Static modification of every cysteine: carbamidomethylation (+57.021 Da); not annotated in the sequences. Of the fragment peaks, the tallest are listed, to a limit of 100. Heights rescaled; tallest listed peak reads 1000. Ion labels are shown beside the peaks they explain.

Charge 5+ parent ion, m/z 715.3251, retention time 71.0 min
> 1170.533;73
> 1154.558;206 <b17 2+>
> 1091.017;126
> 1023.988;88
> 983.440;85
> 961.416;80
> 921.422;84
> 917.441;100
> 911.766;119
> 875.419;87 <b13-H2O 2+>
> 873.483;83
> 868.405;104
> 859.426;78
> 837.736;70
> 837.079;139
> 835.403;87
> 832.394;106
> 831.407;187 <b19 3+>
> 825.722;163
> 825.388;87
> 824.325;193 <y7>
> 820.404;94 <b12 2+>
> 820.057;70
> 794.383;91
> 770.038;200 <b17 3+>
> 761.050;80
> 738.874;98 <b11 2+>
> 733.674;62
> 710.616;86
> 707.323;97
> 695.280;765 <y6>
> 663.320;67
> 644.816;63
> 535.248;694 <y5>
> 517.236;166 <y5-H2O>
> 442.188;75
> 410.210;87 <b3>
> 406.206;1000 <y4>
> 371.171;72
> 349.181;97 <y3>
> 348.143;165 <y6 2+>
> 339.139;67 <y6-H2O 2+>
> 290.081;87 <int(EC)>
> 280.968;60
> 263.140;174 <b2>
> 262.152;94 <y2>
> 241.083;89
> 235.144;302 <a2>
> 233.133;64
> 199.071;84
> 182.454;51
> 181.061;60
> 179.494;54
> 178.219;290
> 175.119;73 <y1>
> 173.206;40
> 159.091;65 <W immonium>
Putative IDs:
- VYFFKGKQYWEYQFQHQPSQEECEGSSR | very likely
Mods: only the fixed ones | Monoisotopic mass: 3571.5892 Da | Error: -0.0 ppm | Explained intensity: 60% | Bond coverage: 13 of 27 | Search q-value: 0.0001 | Protein match: Vitronectin (VTN, F6SSW9) | Taxon: Macaca mulatta

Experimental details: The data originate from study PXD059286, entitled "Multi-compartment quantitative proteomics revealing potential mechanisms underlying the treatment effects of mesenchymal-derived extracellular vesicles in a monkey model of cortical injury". organism=Macaca mulatta. Sample conditions: material: depleted plasma; health: cortical injury of primary motor cortex; time: 14 days after injury (before second infusion). Proteins were digested with trypsin. Instrument and fragmentation method: Orbitrap Fusion Lumos, HCD.